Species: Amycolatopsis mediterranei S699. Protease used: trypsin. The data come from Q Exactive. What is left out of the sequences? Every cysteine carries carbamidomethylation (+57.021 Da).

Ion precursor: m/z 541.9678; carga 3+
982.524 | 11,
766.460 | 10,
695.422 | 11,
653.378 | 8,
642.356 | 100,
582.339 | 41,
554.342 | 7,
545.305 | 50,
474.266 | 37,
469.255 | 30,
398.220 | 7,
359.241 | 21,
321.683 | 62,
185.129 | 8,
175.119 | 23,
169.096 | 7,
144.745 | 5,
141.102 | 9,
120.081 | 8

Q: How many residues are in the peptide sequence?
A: It contains 15 residues.

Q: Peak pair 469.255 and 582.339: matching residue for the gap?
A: Gap of 113.084 observed, consistent with residue mass 113.084 for leucine or isoleucine (L/I).

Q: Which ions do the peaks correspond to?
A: 175.12 is y1+ +R; 359.24 is y3+ +IA; 474.27 is y4+ +D; 545.31 is y5+ +A; 642.36 is y6+ +P; 321.68 is y6++; 185.13 is b2+ +IA; 469.26 is b4+ +FH; 582.34 is b5+ +L; 695.42 is b6+ +L; 766.46 is b7+ +A; 982.52 is b9+ +TD; 554.34 is a5+; 141.10 is int PA-CO; 169.10 is int PA; 398.22 is int FHL; 120.08 is imm(F)

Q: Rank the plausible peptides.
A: {"IAFHLLATDPADIAR": "99%"}